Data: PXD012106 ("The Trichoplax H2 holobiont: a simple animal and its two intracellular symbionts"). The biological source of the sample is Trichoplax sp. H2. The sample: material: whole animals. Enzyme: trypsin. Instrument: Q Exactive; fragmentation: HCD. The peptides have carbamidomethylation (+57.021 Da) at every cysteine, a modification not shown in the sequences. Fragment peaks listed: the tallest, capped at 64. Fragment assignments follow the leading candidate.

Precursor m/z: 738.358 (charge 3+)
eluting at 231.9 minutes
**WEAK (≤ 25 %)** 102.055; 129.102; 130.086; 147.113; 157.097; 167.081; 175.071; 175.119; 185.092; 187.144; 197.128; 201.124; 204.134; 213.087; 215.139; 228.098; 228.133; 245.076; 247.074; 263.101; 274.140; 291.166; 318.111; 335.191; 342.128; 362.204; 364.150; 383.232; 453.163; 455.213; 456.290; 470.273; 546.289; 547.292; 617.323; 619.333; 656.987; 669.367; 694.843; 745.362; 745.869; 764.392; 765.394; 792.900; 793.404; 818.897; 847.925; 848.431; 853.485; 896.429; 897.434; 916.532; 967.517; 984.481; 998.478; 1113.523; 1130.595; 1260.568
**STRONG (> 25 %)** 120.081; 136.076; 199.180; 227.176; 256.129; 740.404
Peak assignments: 147.113 [y1 +K] | 204.134 [y2 +G] | 362.204 [y4 +SA] | 694.843 [y14(2+)] | 745.362 [y15(2+) +T] | 818.897 [y16(2+) +F] | 984.481 [y19(2+) +PSF] | 129.102 [y1-18] | 130.086 [y1-17] | 228.098 [b3-18] | 120.081 [immonium F] | 745.869 [y15(2+) 13C]
Interpretation: GSTPSFFTGPFTDHTLGTSAGK
Estimated confidence: 0.90
Monoisotopic mass: 2212.0437 Da | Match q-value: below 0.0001 | From protein: MAM and LDL-receptor class A domain-containing protein 1 (TRIADDRAFT_59472, B3S5T8)
Apparently also in the isolation window: IISSVQPDEIYNLAAQSHVK [z=3] - 227.176 [b2] | 470.273 [y4] | 669.367 [y6] | 740.404 [y7] | 853.485 [y8] | 1130.595 [y10]